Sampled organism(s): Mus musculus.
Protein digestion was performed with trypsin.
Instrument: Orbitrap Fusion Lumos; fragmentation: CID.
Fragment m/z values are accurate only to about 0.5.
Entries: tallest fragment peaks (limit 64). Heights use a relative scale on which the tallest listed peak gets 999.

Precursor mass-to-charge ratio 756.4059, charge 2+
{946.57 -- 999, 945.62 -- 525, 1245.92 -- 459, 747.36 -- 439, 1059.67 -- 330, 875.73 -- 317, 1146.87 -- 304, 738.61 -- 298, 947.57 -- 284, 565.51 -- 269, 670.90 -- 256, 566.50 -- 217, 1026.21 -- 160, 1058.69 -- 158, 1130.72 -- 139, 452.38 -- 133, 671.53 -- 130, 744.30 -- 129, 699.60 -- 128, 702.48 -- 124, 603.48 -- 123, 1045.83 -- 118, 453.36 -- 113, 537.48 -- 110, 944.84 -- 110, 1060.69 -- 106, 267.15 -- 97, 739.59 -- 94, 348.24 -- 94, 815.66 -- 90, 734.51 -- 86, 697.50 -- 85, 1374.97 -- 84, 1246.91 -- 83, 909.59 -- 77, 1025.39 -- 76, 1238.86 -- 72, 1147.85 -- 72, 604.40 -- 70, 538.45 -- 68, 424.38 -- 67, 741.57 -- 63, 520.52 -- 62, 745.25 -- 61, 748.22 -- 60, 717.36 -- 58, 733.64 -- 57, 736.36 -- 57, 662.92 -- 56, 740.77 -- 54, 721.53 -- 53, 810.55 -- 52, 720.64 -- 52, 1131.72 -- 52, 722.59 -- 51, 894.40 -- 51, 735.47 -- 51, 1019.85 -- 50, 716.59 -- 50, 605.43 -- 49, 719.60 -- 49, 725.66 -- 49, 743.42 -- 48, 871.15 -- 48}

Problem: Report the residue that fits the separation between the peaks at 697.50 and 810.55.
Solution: Gap of 113.05 observed, consistent with residue mass 113.08 for leucine or isoleucine (L/I).

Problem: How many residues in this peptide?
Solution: It contains 13 residues.

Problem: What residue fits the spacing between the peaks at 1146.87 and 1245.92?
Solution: The residue matching the gap of 99.05 is valine (V), residue mass 99.07.

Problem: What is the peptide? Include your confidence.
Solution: HEVTTEIVSLEVR
Conf.: secure, 99%

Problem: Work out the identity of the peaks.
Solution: 1245.92 [y11], 747.36 [precursor-H2O 2+], 1146.87 [y10], 702.48 [y6], 603.48 [y5], 1045.83 [y9], 944.84 [y8], 267.15 [b2], 348.24 [b3-H2O], 815.66 [y7], 697.50 [b6], 1374.97 [y12], 1246.91 [y11 isotope], 909.59 [b8], 1238.86 [b11], 1147.85 [y10 isotope], 810.55 [b7]

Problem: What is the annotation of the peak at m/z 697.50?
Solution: Ion b6 is the peak at m/z 697.50: the first 6 residues (HEVTTE), charge 1+.

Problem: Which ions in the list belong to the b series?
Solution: b2, b6, b7, b8 and b11.

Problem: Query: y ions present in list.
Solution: y5, y6, y7, y8, y9, y10, y11 and y12.